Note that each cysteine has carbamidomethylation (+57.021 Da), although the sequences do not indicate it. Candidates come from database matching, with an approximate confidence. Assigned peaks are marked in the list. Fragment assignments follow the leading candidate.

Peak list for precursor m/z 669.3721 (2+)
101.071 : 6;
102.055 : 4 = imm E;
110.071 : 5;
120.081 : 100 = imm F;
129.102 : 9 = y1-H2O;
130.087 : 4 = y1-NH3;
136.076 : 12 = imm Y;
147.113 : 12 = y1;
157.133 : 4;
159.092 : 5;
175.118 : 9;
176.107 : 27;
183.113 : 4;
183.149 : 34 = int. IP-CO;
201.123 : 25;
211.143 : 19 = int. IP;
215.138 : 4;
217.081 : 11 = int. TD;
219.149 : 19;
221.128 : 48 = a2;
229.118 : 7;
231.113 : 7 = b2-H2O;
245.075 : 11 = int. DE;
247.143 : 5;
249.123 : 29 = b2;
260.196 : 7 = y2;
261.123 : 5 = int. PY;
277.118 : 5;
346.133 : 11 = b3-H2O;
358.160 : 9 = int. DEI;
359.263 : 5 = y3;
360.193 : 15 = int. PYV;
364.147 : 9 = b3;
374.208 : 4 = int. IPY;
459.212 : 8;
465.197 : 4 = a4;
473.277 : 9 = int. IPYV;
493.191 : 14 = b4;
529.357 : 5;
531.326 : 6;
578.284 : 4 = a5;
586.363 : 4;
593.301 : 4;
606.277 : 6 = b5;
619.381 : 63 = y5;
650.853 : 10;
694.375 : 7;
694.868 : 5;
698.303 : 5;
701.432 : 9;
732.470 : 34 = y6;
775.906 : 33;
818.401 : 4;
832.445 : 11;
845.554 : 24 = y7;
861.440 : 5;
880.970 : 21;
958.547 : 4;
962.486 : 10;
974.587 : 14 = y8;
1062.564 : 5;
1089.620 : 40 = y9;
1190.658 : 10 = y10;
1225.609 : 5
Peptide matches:
1. FTDEIIPYVIK (0.99)
Monoisotopic mass: 1336.7279 Da
Explained intensity: 67%
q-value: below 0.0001

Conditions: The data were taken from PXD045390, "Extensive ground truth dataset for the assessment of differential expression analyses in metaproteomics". Digestion of the proteins employed trypsin. Fragmentation: HCD; instrument: Orbitrap Exploris 480.